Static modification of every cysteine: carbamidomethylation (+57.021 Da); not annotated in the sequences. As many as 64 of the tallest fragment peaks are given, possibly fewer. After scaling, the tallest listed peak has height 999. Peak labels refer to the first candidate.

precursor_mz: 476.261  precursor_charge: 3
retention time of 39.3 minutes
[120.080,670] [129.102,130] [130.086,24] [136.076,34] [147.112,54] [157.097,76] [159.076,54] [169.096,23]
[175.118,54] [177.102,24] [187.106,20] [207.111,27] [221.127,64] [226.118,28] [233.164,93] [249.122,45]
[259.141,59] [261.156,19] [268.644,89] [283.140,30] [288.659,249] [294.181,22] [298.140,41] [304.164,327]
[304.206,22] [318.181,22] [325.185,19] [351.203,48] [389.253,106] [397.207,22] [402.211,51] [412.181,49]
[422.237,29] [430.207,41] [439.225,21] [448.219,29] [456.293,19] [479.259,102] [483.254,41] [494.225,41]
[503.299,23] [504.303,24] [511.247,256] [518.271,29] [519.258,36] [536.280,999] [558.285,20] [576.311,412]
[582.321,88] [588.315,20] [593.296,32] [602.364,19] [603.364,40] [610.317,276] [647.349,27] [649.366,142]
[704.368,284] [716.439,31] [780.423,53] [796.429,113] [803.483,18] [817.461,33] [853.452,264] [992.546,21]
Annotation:
| m/z | ion |
|---|---|
| 147.112 | y1 +K |
| 294.181 | y2 +F |
| 351.203 | y3 +G |
| 422.237 | y4 +A |
| 479.259 | y5 +G |
| 576.311 | y6 +P |
| 288.659 | y6++ |
| 647.349 | y7 +A |
| 704.368 | y8 +G |
| 817.461 | y9 +L |
| 397.207 | b4 |
| 511.247 | b5 +N |
| 610.317 | b6 +V |
| 780.423 | b8 +LG |
| 129.102 | y1-H2O |
| 130.086 | y1-NH3 |
| 494.225 | b5-NH3 |
| 593.296 | b6-NH3 |
| 483.254 | a5 |
| 582.321 | a6 |
| 169.096 | int. PA |
| 226.118 | int. GAP |
| 283.140 | int. GAPG |
| 298.140 | int. PAE |
| 412.181 | int. PAEN |
| 430.207 | int. PGAGF |
| 120.080 | imm(F) |
First choice: VPAENVLGAPGAGFK, probability 0.99
Monoisotopic mass: 1425.7616 Da; Matched intensity: 50%; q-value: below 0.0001; Precursor neutral mass: 1425.761 Da; Stretches of unproven order: V1-E4

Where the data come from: Organism: Caenorhabditis elegans. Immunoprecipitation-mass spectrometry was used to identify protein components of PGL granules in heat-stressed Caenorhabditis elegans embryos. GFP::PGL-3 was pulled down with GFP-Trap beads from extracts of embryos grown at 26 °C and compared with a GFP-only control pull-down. Conditions of this sample: material: embryos; treatment: heat stress (26 °C); extract: GFP-Trap immunoprecipitation. Proteins were cut into peptides with trypsin. Note that the data were acquired on Orbitrap Exploris 480 with HCD fragmentation.